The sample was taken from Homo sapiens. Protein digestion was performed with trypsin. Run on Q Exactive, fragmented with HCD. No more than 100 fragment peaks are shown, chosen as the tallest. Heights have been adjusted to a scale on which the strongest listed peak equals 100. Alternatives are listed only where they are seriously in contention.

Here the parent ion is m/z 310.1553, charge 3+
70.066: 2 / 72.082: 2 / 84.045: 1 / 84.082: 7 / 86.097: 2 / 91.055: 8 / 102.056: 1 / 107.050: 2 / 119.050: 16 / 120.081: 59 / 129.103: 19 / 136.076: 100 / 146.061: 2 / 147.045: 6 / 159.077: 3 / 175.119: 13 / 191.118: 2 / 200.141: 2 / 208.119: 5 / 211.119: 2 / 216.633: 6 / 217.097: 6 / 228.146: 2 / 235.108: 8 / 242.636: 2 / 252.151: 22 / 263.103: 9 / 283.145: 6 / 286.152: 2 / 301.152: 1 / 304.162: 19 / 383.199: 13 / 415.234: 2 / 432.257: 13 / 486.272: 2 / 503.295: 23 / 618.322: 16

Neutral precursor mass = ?
A neutral mass of 927.444 Da follows from (m/z − 1.00728) × 3.

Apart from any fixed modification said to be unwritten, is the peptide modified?
No modification to report.

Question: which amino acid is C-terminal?
Arginine, written R.

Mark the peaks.
175.119 (y_1), 304.162 (y_2), 432.257 (y_3), 216.633 (y_3²⁺), 503.295 (y_4), 252.151 (y_4²⁺), 618.322 (y_5), 383.199 (y_6²⁺), 286.152 (y_2-H2O), 415.234 (y_3-NH3), 208.119 (y_3-NH3²⁺), 486.272 (y_4-NH3), 301.152 (y_5-NH3²⁺), 283.145 (a_2), 200.141 (int(AK)), 235.108 (int(FD-CO)), 263.103 (int(FD)), 84.045 (imm E-H2O), 84.082 (imm K-NH3), 102.056 (imm E), 120.081 (imm F), 136.076 (imm Y)

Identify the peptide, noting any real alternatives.
YFDAKER (prob. 0.99)

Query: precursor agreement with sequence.
m/z calculated: 310.1556. Resulting error: -1.0 ppm.

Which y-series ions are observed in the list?
y1, y2, y3, y4, y5 and y6.

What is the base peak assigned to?
m/z 136.076 represents imm Y, namely the immonium ion of tyrosine.

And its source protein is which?
Prolyl hydroxylase EGLN2 (EGLN2, Q96KS0), residues 374 to 380.